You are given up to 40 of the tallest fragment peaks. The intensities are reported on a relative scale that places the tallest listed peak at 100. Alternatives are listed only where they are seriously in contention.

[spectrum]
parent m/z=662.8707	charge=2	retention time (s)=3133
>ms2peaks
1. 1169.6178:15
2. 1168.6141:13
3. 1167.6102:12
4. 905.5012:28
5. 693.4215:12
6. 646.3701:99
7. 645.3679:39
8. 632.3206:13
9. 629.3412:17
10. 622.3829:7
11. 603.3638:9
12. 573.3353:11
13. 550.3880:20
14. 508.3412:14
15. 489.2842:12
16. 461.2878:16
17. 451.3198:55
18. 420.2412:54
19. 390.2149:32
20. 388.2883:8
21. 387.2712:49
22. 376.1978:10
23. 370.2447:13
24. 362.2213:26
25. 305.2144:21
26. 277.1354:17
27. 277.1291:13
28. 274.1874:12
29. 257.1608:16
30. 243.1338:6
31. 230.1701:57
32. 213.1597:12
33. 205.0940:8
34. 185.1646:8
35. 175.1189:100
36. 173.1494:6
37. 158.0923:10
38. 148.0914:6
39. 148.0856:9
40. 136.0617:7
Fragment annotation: 451.3198 = y1; 508.3412 = y2; 622.3829 = y3; 693.4215 = y4; 905.5012 = y6; 420.2412 = b1; 632.3206 = b3; 305.2144 = intact tag
Leading candidate: [+304.2071]-DPDANGK[+304.2071]
How sure: 99%
Close rivals: none found
Modifications: a TMTpro tag on the N-terminus and a TMTpro tag on K7; Molecular formula: C44[13C]14H95N11[15N]4O19; Monoisotopic mass: 1323.7280 Da; Explained intensity: 23%; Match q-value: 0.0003; Protein: NADH dehydrogenase [ubiquinone] 1 alpha subcomplex subunit 9, mitochondrial (NDUFA9, Q16795); Residues: 255-261; Taxon: Homo sapiens; Measured neutral mass: 1323.727 Da

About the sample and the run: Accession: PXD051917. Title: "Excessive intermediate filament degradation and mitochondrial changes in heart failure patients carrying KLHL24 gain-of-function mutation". This one is from Homo sapiens. Digestion of the proteins employed trypsin. Instrument: Orbitrap Exploris 480 (fragmentation by HCD).